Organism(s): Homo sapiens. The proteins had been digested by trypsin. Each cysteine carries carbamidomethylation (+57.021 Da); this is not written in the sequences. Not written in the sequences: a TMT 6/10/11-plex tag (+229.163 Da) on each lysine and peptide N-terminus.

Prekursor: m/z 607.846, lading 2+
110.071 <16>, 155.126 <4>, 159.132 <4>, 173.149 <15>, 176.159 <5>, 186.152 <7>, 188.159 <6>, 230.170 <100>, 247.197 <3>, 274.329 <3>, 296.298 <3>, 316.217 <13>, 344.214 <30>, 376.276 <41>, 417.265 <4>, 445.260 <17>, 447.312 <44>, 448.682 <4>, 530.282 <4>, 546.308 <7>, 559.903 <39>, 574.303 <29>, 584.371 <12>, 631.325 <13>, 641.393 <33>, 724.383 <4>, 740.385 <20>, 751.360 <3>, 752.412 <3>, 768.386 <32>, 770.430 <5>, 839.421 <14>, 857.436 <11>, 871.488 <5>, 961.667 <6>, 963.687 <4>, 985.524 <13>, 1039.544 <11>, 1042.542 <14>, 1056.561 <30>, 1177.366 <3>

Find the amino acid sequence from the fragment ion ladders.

For precursor m/z 607.846 and charge 2+: neutral mass 1213.677 Da.

y-ion series, C-terminus onward, starting at 19.018 (water plus a proton):
y1 376.276: +357.258 = K(+229.16)
y2 447.312: +71.036 = A
y3 584.371: +137.059 = H
y4 641.393: +57.022 = G
y5 770.430: +129.037 = E
y6 871.488: +101.058 = T
From the last y ion to the intact peptide (MH+): 343.20 = N with the terminal +229.16

Here is the b series, read from the N-terminus and starting from a proton (1.007):
b1 344.214: +343.207 = N with the terminal +229.16
b2 445.260: +101.046 = T
b3 574.303: +129.043 = E
b4 631.325: +57.022 = G
b5 768.386: +137.061 = H
b6 839.421: +71.035 = A
Subtracting water and the last b ion from MH+: 357.25 = K(+229.16)

The matching peptide is NTEGHAK; 1213.682 Da is its calculated mass.

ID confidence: high, 99%
Annotated peaks:
intact tag: 230.170
y2: 447.312
y1: 376.276
y4: 641.393
b5: 768.386
b1: 344.214
b3: 574.303
a5: 740.385
b2: 445.260
Imm-H: 110.071
b6: 839.421
b4: 631.325
a1: 316.217
y3: 584.371
a3: 546.308
y6: 871.488
y5: 770.430
a2: 417.265
b5-NH3: 751.360